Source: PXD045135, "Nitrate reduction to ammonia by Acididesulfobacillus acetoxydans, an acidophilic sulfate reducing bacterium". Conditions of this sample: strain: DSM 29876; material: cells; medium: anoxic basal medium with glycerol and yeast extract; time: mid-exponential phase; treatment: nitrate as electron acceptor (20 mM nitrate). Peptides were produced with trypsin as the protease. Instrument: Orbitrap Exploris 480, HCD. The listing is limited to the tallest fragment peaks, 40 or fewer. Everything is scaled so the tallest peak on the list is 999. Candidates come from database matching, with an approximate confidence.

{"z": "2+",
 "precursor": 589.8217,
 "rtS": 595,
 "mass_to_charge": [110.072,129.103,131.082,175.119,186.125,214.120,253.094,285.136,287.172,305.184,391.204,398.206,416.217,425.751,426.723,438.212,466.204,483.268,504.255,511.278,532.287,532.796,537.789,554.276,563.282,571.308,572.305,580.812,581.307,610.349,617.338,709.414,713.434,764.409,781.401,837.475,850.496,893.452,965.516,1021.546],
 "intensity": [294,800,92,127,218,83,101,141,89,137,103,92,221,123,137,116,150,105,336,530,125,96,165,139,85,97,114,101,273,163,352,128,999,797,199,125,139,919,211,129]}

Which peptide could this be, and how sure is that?
NVDHPLLQSR [firm]

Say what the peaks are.
110.07 is Imm-H; 175.12 is y(1); 186.13 is a(2); 214.12 is b(2); 425.75 is y(7)++; 438.21 is a(4); 466.20 is b(4); 483.27 is y(8)++; 532.80 is y(9)++; 580.81 is parent-H2O++; 581.31 is parent-NH3++; 713.43 is y(6); 850.50 is y(7); 965.52 is y(8)

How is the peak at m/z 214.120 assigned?
The peak at m/z 214.120 is b(2): the first 2 residues (NV), charge 1+.